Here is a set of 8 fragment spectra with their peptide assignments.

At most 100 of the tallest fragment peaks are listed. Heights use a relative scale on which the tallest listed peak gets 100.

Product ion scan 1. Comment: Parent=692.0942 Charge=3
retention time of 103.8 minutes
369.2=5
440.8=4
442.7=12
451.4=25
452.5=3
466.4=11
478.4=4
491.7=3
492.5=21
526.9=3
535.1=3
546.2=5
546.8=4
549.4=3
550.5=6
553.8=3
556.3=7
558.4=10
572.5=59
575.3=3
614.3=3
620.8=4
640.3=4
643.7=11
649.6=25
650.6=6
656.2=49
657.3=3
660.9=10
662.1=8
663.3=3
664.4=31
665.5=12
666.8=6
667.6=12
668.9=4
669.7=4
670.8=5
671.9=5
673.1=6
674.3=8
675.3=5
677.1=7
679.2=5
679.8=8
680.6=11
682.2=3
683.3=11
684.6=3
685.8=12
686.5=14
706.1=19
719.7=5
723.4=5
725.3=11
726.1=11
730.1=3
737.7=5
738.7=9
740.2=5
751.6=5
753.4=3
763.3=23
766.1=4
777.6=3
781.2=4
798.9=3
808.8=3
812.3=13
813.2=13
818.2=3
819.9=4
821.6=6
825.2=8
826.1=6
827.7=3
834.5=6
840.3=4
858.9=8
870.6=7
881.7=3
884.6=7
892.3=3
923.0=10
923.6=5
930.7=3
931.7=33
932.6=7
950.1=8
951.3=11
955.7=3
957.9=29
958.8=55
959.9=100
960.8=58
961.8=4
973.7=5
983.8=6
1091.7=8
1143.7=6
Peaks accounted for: y1 +K(tmtpro) at 451.4 | y2 +V at 550.5 | y3 +N at 664.4 | y4 +I at 777.6 | y6 +PG at 931.7 | y6^2 at 466.4 | y7 +C(cam) at 1091.7 | b1 +(tmtpro)-K(tmtpro) at 737.7 | b2 +F at 884.6 | b3 +V at 983.8 | b3^2 at 492.5 | b4 +C(cam) at 1143.7 | b4^2 at 572.5 | b6^2 +PG at 649.6 | b7^2 +I at 706.1 | b8^2 +N at 763.3 | a3 at 955.7 | precursor-H2O^3 at 686.5 | y1 13C at 452.5 | y3 13C at 665.5 | y6 13C at 932.6
Peptide: (tmtpro)-K(tmtpro)FVC(cam)PGINVK(tmtpro)
Confidence: very strong
Runners-up: none
Order taken from the database: P5-G6

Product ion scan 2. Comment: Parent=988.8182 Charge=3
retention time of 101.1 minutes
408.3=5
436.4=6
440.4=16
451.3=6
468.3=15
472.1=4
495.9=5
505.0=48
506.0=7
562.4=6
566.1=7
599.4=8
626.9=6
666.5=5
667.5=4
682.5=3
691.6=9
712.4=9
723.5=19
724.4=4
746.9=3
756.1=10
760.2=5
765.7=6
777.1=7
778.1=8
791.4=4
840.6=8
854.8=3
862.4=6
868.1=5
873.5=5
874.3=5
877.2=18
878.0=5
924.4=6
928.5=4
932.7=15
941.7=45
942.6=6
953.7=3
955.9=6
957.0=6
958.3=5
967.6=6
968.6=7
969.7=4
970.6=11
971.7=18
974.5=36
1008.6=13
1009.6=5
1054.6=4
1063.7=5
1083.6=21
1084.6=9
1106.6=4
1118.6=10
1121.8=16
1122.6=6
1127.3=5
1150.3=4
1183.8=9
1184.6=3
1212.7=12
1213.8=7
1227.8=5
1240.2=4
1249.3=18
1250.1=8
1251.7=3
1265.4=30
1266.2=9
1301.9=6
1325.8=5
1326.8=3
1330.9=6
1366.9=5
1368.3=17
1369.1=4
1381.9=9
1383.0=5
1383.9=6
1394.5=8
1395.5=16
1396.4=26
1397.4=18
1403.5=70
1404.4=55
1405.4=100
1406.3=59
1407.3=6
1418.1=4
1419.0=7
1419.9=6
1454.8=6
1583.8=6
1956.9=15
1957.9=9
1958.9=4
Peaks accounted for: y4 at 468.3 | y7 +GPT at 723.5 | y8^2 +R at 440.4 | y9 +E at 1008.6 | y9^2 at 505.0 | y10^2 +D at 562.4 | y11^2 +E at 626.9 | y12^2 +E at 691.6 | y13^2 +E at 756.1 | y15^2 +LE at 877.2 | y16^2 +E at 941.7 | y20^2 at 1183.8 | y21^2 +Y at 1265.4 | b1 +(tmtpro)-M at 436.4 | b2 +Y at 599.4 | b3 +L at 712.4 | b4 +Q at 840.6 | b5 +Q at 968.6 | b6 +D at 1083.6 | b7 +E at 1212.7 | b8 +L at 1325.8 | b9 +E at 1454.8 | b10 +E at 1583.8 | b13 +EED at 1956.9 | b15^2 +ER at 1121.8 | b16^2 +G at 1150.3 | b18^2 +PT at 1249.3 | b21^2 +PPV at 1395.5 | y4-NH3 at 451.3 | y10-NH3 at 1106.6 | y13-H2O^2 at 746.9 | y16-H2O^2 at 932.7 | a1 at 408.3 | y7 13C at 724.4 | b5 13C at 969.7 | y9 13C at 1009.6 | b6 13C at 1084.6 | b7 13C at 1213.8 | b8 13C at 1326.8 | b13 13C at 1957.9
Peptide: (tmtpro)-MYLQQDELEEEEDERGPTPPVR
Confidence: very strong
Runners-up: none
Protein match: Roundabout homolog 1 (ROBO1, Q9Y6N7)
Order taken from the database: P17-T18, P19-V21

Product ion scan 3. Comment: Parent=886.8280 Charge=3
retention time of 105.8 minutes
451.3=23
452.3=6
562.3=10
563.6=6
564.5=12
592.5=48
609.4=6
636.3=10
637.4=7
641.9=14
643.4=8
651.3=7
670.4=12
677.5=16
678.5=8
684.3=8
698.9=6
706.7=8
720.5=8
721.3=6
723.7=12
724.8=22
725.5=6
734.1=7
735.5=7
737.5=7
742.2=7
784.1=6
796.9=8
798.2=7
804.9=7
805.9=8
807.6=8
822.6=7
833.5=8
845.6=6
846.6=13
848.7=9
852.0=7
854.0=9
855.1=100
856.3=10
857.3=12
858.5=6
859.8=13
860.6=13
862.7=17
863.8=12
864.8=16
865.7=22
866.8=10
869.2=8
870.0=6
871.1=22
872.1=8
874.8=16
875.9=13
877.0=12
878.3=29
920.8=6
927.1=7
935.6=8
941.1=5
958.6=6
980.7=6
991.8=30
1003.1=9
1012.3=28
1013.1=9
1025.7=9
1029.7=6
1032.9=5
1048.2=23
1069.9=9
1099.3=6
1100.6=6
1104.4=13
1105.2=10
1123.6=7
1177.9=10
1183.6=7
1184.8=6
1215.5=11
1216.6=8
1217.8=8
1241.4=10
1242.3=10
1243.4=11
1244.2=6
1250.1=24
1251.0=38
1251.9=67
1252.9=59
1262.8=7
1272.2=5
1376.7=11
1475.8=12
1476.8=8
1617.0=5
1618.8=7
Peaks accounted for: y1 +K(tmtpro) at 451.3 | y2 +L at 564.5 | y3 +L at 677.5 | y5 +EE at 935.6 | y8 +PTE at 1262.8 | y10 +GG at 1376.7 | y11 +V at 1475.8 | y13^2 +K(tmtpro)D at 1012.3 | y14^2 +D at 1069.9 | b3 +(tmtpro)-SED at 636.3 | b5 +K(tmtpro)D at 1183.6 | b5^2 at 592.5 | b6^2 +V at 641.9 | b7^2 +G at 670.4 | b8^2 +G at 698.9 | b10^2 +PT at 798.2 | b11^2 +E at 862.7 | b12^2 +E at 927.1 | b13^2 +E at 991.8 | b14^2 +L at 1048.2 | y1 13C at 452.3 | y3 13C at 678.5
Peptide: (tmtpro)-SEDK(tmtpro)DVGGPTEEELLK(tmtpro)
Confidence: very strong
Runners-up: none
Protein match: BTB/POZ domain-containing protein KCTD3 (KCTD3, Q9Y597)
Order taken from the database: S1-E2, K4-D5, P9-T10

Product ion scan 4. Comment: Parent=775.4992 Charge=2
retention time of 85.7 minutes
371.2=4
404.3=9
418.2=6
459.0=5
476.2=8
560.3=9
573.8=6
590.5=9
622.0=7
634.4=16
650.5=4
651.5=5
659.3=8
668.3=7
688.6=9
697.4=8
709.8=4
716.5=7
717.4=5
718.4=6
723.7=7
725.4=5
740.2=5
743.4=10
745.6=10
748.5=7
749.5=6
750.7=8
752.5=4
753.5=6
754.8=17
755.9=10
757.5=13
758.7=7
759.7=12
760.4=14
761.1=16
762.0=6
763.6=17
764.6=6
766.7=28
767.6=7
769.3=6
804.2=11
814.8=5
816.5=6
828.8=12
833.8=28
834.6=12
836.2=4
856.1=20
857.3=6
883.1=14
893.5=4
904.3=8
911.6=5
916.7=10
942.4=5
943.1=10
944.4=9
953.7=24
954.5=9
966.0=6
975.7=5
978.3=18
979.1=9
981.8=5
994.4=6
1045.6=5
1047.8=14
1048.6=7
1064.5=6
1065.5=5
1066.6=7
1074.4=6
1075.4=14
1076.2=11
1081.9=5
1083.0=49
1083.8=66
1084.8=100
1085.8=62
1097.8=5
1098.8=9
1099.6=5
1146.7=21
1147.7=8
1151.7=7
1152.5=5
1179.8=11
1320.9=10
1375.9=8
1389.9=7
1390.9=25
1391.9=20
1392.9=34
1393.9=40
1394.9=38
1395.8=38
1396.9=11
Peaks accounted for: y3 +PVR at 371.2 | y5 +K(tmtpro)I at 916.7 | y6 +E at 1045.6 | y7 +T at 1146.7 | b1 +(tmtpro)-V at 404.3 | b3 +TE at 634.4 | b4 +K(tmtpro) at 1066.6 | b5 +I at 1179.8 | b7 +PV at 1375.9 | b7^2 at 688.6 | precursor-H2O^2 at 766.7 | y7 13C at 1147.7
Peptide: (tmtpro)-VTEK(tmtpro)IPVR
Confidence: strong
Runners-up: none
Protein match: Heterogeneous nuclear ribonucleoprotein U (HNRNPU, Q00839)
Order taken from the database: P6-V7

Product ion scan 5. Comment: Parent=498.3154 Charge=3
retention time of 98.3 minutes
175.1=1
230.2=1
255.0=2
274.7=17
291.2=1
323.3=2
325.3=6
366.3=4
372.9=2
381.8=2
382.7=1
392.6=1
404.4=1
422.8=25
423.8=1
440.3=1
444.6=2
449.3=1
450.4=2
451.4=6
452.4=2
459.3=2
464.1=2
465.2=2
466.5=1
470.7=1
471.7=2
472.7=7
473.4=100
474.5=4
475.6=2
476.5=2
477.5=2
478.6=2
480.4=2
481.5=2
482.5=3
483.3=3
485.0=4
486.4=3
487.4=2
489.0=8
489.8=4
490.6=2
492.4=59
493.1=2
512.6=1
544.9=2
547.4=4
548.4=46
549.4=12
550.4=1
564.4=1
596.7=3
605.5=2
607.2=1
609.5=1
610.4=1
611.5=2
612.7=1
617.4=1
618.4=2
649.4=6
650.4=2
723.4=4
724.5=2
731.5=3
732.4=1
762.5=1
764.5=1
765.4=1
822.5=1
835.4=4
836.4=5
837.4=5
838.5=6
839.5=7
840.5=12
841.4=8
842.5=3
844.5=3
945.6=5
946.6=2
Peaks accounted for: y1 +K(tmtpro) at 451.4 | y2 +P at 548.4 | y2^2 at 274.7 | y3 +T at 649.4 | y3^2 at 325.3 | y4^2 +L at 381.8 | b4 at 547.4 | b6 +AL at 731.5 | b6^2 at 366.3 | b7 +L at 844.5 | b7^2 at 422.8 | b8 +T at 945.6 | b8^2 at 473.4 | precursor-H2O^3 at 492.4 | y1 13C at 452.4 | y2 13C at 549.4 | y3 13C at 650.4 | b6 13C at 732.4
Peptide: (tmtpro)-GAGGALLTPK(tmtpro)
Confidence: very strong
Runners-up: none
Protein match: Zinc finger protein 687 (ZNF687, Q8N1G0)
Order taken from the database: G1-G4, A5-L6

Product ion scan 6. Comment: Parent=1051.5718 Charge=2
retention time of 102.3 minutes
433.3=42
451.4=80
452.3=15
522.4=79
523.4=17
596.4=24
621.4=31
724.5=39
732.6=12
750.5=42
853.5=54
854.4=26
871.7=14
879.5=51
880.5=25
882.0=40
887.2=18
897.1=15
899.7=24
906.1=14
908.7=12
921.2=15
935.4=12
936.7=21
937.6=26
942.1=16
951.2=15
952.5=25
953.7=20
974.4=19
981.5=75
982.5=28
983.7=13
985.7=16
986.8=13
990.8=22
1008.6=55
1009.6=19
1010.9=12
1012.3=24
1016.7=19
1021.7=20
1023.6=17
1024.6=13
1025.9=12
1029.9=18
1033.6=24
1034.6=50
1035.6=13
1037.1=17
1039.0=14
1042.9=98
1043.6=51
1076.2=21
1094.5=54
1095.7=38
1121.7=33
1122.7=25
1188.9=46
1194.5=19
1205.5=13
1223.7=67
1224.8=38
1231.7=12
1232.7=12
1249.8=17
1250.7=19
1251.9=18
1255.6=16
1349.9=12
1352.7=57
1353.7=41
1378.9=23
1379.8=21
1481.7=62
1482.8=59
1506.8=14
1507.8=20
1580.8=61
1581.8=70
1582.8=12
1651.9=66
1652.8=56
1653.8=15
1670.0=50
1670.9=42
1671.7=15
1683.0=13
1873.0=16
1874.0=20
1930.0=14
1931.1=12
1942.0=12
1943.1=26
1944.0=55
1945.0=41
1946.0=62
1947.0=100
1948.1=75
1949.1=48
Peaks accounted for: y1 +K(tmtpro) at 451.4 | y2 +A at 522.4 | y3 +V at 621.4 | y4 +E at 750.5 | y5 +E at 879.5 | y6 +E at 1008.6 | y7 +L at 1121.7 | y8 +Q at 1249.8 | y9 +E at 1378.9 | y10 +Q at 1506.8 | y11 +Y at 1670.0 | b1 +(tmtpro)-Q at 433.3 | b2 +Y at 596.4 | b3 +Q at 724.5 | b4 +E at 853.5 | b5 +Q at 981.5 | b6 +L at 1094.5 | b7 +E at 1223.7 | b8 +E at 1352.7 | b9 +E at 1481.7 | b10 +V at 1580.8 | b11 +A at 1651.9 | y8-NH3 at 1232.7 | precursor-H2O^2 at 1042.9 | y1 13C at 452.3 | y2 13C at 523.4 | b4 13C at 854.4 | y5 13C at 880.5 | b5 13C at 982.5 | y6 13C at 1009.6 | b6 13C at 1095.7 | y7 13C at 1122.7 | b7 13C at 1224.8 | b8 13C at 1353.7 | y9 13C at 1379.8 | b9 13C at 1482.8 | b10 13C at 1581.8 | b11 13C at 1652.8 | y11 13C at 1670.9
Peptide: (tmtpro)-QYQEQLEEEVAK(tmtpro)
Confidence: very strong
Runners-up: none
Protein match: A-kinase anchor protein 9 (AKAP9, Q99996)
Order taken from the database: none

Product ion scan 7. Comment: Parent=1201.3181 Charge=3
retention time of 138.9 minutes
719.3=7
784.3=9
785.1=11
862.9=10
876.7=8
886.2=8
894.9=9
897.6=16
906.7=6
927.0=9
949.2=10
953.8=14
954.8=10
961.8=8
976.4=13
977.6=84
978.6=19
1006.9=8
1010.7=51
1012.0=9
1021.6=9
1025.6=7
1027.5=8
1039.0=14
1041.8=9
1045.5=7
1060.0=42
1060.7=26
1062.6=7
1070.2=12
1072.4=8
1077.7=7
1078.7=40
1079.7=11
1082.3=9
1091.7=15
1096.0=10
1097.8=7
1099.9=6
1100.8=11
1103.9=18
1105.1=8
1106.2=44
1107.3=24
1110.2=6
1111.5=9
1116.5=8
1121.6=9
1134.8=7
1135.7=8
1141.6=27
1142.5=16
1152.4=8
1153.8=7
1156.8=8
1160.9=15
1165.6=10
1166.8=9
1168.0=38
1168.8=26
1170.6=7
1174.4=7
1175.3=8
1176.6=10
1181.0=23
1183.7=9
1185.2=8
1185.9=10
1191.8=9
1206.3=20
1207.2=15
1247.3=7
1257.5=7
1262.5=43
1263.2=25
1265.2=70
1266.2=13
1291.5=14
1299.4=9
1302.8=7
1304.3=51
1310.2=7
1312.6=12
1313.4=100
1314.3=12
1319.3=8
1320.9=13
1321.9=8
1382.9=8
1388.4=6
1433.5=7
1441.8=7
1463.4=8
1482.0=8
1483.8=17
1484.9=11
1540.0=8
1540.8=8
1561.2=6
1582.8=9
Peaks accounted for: y6 at 977.6 | y8 +LT at 1191.8 | y10 +YE at 1483.8 | y11 +V at 1582.8 | y15^2 at 1012.0 | y18^2 +SDD at 1170.6 | y23^2 at 1433.5 | b5 at 1165.6 | b11^2 at 897.6 | b13^2 +LI at 1010.7 | b14^2 +V at 1060.0 | b15^2 +Y at 1141.6 | b16^2 +E at 1206.3 | b18^2 +LT at 1313.4 | y9-H2O at 1302.8 | b18-H2O^2 at 1304.3 | y7 or b4 at 1078.7 | y20^2 or b17^2 at 1262.5 | y6 13C at 978.6 | b5 13C at 1166.8 | y10 13C at 1484.9
Peptide: (tmtpro)-K(tmtpro)PEDSPSDDDVLIVYELTPTAEQK(tmtpro)
Confidence: very strong
Runners-up: none
Protein match: E3 SUMO-protein ligase RanBP2 (RANBP2, P49792)
Order taken from the database: P2-S5, S7-D9, D10-V11, L17-T18, P19-K24

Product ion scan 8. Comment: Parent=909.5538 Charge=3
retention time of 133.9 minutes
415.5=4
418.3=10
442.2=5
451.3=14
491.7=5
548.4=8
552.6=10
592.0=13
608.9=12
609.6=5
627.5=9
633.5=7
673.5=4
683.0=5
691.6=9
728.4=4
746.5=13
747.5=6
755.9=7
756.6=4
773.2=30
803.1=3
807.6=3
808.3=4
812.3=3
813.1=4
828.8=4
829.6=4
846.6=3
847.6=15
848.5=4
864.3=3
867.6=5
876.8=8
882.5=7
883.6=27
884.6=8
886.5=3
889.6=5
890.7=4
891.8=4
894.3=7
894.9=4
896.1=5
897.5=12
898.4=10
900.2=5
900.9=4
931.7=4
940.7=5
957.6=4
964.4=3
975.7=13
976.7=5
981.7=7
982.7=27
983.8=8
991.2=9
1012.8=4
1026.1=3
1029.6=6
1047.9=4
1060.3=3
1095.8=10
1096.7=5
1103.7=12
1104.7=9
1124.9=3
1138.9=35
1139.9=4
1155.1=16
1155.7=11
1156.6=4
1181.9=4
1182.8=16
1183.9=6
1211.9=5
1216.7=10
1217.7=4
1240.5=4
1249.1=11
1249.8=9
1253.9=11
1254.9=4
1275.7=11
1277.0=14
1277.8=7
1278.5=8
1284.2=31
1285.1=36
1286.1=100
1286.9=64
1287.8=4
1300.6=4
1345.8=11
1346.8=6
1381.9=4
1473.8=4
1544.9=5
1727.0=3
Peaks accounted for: y1 +K(tmtpro) at 451.3 | y2 +K(tmtpro) at 883.6 | y3 +V at 982.7 | y4 +I at 1095.8 | y4^2 at 548.4 | y5 +S at 1182.8 | y5^2 at 592.0 | y6 +A at 1253.9 | y7 +Q at 1381.9 | y7^2 at 691.6 | y10^2 +QLE at 876.8 | y11^2 +Q at 940.7 | y12^2 +T at 991.2 | y13^2 +L at 1047.9 | y15^2 +TN at 1155.1 | b1 +(tmtpro)-I at 418.3 | b3 +TN at 633.5 | b4 +L at 746.5 | b5 +T at 847.6 | b6 +Q at 975.7 | b7 +Q at 1103.7 | b7^2 at 552.6 | b8 +L at 1216.7 | b8^2 at 608.9 | b9 +E at 1345.8 | b9^2 at 673.5 | b10 +Q at 1473.8 | b11 +A at 1544.9 | b11^2 at 773.2 | b15^2 at 1138.9 | b13-H2O at 1727.0 | y6^2 or y11^3 at 627.5 | b4 13C at 747.5 | b5 13C at 848.5 | y2 13C at 884.6 | b6 13C at 976.7 | y3 13C at 983.8 | y4 13C at 1096.7 | y5 13C at 1183.9 | b8 13C at 1217.7 | y6 13C at 1254.9 | b9 13C at 1346.8
Peptide: (tmtpro)-ITNLTQQLEQASIVK(tmtpro)K(tmtpro)
Confidence: very strong
Runners-up: none
Protein match: Desmoplakin (DSP, P15924)
Order taken from the database: T2-N3

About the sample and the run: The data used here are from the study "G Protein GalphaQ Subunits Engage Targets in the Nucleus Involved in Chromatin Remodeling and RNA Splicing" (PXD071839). The sample was prepared from Homo sapiens. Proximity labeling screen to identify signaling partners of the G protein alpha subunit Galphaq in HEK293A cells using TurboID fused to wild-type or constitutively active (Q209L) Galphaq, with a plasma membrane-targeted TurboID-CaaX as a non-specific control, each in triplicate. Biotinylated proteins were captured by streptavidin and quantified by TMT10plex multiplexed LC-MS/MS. Experimental condition: strain: HEK293A; material: cells; extract: streptavidin pulldown of biotinylated proteins; multiplexed conditions: Galphaq(Q209L)-TurboID, Galphaq(wild type)-TurboID, TurboID-CaaX control. The digesting enzyme was trypsin. Tandem mass spectra were obtained on Orbitrap Fusion by means of CID fragmentation. Fragment tolerance: 0.5 m/z.